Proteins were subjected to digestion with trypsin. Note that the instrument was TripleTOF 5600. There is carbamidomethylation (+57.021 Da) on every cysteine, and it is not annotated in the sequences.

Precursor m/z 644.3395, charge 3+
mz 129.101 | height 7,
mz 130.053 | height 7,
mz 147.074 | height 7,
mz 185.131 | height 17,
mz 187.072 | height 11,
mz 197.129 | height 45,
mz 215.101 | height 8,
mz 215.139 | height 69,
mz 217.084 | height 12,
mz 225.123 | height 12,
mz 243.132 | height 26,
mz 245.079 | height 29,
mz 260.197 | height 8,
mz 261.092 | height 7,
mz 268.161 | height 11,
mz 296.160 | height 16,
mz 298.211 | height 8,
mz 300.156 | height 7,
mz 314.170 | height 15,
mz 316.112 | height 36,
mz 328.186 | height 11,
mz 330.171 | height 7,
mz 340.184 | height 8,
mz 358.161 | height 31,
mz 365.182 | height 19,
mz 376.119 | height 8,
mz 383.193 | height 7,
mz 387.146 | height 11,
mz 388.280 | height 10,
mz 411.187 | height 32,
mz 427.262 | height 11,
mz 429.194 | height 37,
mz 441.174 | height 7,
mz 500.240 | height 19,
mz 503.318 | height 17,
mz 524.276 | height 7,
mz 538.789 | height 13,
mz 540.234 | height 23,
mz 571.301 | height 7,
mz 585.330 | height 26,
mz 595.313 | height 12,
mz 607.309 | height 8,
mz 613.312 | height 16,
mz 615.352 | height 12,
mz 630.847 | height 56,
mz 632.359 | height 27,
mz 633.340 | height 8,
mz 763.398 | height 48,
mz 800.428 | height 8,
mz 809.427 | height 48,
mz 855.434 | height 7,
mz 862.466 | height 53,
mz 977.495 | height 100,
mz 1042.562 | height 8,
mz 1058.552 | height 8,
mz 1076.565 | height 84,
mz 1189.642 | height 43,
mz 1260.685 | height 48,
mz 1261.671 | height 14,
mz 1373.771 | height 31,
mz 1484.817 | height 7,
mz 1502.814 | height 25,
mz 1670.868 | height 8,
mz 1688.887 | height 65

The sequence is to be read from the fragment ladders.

The precursor ion (m/z 644.3395, charge 3+) has a neutral mass of 1929.997 Da.

For the y series, read from the C-terminus and start from water plus a proton (19.018):
y2 260.197: +241.179 = a gap (could be K + L/I, in either order)
y4 503.318: +243.121 = a gap (could be D + K, or R + S, in either order)
y5 632.359: +129.041 = E
y6 763.398: +131.039 = M
y7 862.466: +99.068 = V
y8 977.495: +115.029 = D
y9 1076.565: +99.070 = V
y10 1189.642: +113.077 = L/I
y11 1260.685: +71.043 = A
y12 1373.771: +113.086 = L/I
y13 1502.814: +129.043 = E
y(n) 1688.887: +186.073 = a gap (could be W, or A + D, or E + G, in either order)
Step from the last y ion to MH+: 242.12 = a gap (could be E + L/I, or N + Q, in either order)

Reading from the N-terminal end, the b series starts at a proton (1.007):
b2 243.132: +242.125 = a gap (could be E + L/I, or K + N, in either order)
b3 314.170: +71.038 = A
b4 429.194: +115.024 = D
b(n) 855.434: +426.240 = a gap, left open

The steps fix [gap 242.125]ADELALVDVME[gap 243.121][gap 241.179], where a mass stands for residues that they leave open. Mass does not tell L from I, so L stands for either.

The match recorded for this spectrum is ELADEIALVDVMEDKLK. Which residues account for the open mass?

242.125: EL, 242.127 by calculation
243.121: DK, 243.122 by calculation
241.179: LK, 241.179 by calculation
Calculated mass 1929.997 Da; observed 1929.997 Da.

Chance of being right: 99%
Annotation: 129.101 y1-18 | 187.072 int. AD | 215.101 int. VD | 215.139 a2 | 225.123 b2-18 | 243.132 b2 | 260.197 y2 | 261.092 int. ME | 296.160 b3-18 | 298.211 int. IAL | 300.156 int. LAD | 314.170 b3 | 316.112 int. ADE | 328.186 int. LVD | 358.161 int. DEI | 376.119 int. MED | 411.187 b4-18 | 429.194 b4 | 503.318 y4 | 538.789 y9^2 | 540.234 b5-18 | 630.847 y11^2 | 632.359 y5 | 763.398 y6 | 800.428 y14-18^2 | 809.427 y14^2 | 855.434 b8 | 862.466 y7 | 977.495 y8 | 1058.552 y9-18 | 1076.565 y9 | 1189.642 y10 | 1260.685 y11 | 1373.771 y12 | 1484.817 y13-18 | 1502.814 y13 | 1670.868 y15-18 | 1688.887 y15